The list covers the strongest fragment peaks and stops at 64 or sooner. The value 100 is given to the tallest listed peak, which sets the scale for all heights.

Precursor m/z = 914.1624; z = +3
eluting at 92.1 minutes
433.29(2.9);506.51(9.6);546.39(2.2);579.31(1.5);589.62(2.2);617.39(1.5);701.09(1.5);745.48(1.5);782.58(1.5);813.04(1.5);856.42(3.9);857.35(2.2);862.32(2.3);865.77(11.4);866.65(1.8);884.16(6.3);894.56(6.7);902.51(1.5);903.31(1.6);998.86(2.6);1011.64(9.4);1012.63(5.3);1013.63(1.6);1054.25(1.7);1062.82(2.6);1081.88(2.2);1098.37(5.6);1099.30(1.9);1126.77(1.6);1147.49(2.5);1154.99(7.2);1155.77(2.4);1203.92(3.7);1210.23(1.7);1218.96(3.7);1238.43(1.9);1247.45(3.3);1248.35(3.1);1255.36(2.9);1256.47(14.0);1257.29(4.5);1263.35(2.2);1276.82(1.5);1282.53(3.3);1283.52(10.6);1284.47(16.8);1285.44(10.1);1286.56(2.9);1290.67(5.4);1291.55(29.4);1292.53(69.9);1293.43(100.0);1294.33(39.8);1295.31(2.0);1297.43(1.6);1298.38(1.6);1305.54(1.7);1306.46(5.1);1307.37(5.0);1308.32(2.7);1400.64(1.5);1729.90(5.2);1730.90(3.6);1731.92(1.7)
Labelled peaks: y5 (1011.64), y5++ (506.51), y8 +NC(+57.02)D (1400.64), y10++ +K(+304.21)Y (998.86), y11++ +Q (1062.82), y12++ +A (1098.37), y13++ +L (1154.99), b1 +(+304.21)-Q (433.29), b2 +L (546.39), b9 (1729.90), b9++ (865.77), b10++ +K(+304.21) (1081.88), b12++ +MI (1203.92), b13++ +C(+57.02) (1283.52), y5 13C (1012.63), b9 13C (1730.90)
Proposed peptides:
1. (+304.21)-QLAQK(+304.21)YNC(+57.02)DK(+304.21)MIC(+57.02)R (99%)
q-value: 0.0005 | Protein's organism: Homo sapiens | Residues the ladder does not order: K5-Y6, N7-D9, M11-I12

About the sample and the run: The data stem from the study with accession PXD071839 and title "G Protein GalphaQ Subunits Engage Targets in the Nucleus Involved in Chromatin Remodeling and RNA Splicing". Organism of origin: Homo sapiens. Sample details: strain: HEK293A; material: cells; extract: streptavidin pulldown of biotinylated proteins; multiplexed conditions: Galphaq(Q209L)-TurboID, Galphaq(wild type)-TurboID, TurboID-CaaX control. Proteolysis was carried out with trypsin. Recorded with CID fragmentation (instrument: Orbitrap Fusion). MS2 resolution: low (0.5 m/z tolerance).